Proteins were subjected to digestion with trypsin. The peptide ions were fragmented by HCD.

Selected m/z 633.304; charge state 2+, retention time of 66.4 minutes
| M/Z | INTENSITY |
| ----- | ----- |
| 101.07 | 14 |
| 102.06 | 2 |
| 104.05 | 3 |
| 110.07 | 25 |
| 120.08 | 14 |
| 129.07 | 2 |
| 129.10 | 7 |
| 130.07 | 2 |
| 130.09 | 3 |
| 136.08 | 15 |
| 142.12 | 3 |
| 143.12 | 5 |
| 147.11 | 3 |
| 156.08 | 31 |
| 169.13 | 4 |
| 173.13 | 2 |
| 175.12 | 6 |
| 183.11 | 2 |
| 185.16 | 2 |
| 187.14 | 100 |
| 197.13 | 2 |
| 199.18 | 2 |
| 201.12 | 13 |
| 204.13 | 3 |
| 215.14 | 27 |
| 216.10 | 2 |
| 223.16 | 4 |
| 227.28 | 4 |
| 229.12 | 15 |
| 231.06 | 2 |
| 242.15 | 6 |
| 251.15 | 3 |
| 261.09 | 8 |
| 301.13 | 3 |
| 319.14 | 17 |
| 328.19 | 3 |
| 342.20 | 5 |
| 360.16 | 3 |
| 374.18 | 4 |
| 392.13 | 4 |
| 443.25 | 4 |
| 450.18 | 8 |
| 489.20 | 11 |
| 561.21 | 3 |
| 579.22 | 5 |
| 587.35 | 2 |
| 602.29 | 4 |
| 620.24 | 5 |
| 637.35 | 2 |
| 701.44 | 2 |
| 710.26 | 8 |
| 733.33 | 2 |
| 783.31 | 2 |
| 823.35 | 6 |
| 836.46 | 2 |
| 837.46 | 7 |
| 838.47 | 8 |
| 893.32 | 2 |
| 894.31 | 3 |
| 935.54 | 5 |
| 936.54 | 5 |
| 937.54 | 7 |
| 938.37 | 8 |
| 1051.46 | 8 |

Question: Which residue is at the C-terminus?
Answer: H, histidine.

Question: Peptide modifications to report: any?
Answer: No.

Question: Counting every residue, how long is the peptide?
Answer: Number of residues: 10.

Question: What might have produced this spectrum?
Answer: TIIDIMEMYH
Confidence in the match: 90%

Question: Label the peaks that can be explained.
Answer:
102.06  E immonium
104.05  M immonium
110.07  H immonium
136.08  Y immonium
156.08  y1
187.14  a2
197.13  b2-H2O
201.12  internal ID-CO
215.14  b2
229.12  internal ID
261.09  internal ME
301.13  y2-H2O
319.14  y2
342.20  internal IID
360.16  internal DIM
374.18  internal IME
392.13  internal MEM
443.25  b4
450.18  y3
489.20  internal DIME
561.21  y4-H2O
579.22  y4
710.26  y5
823.35  y6
938.37  y7
1051.46  y8

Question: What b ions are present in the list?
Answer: b2 and b4.